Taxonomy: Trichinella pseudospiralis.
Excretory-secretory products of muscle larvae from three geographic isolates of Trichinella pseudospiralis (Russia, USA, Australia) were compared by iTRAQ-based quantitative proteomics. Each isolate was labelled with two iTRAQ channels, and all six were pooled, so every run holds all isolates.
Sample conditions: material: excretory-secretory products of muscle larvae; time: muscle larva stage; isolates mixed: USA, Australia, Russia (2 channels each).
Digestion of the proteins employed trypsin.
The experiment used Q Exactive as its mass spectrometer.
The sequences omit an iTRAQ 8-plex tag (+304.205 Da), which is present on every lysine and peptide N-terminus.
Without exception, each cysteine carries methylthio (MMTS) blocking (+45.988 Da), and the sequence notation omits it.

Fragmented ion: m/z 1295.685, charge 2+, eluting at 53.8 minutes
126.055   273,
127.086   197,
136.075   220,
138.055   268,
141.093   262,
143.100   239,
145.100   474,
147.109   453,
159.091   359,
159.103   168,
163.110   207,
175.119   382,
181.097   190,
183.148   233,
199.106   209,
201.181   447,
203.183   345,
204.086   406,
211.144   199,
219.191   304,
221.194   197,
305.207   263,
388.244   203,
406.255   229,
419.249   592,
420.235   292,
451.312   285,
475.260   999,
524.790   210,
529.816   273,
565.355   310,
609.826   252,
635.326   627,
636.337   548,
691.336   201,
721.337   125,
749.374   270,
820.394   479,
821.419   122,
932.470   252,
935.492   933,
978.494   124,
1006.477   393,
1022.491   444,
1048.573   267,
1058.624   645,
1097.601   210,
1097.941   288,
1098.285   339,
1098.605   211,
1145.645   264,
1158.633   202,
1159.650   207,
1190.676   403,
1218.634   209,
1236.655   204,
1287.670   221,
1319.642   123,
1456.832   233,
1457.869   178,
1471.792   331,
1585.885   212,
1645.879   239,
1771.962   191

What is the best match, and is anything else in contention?
NTDNAWIEAILIQLTDSNVR
How sure: 0.99

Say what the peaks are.
175.119 y1; 475.260 y4; 691.336 y6; 932.470 y8; 1158.633 y10; 1471.792 y13; 419.249 b1; 635.326 b3; 749.374 b4; 820.394 b5; 1006.477 b6; 1319.642 b9; 159.091 imm W

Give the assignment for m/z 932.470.
The annotation at m/z 932.470 is y8, which stands for the last 8 residues (QLTDSNVR), charge 1+.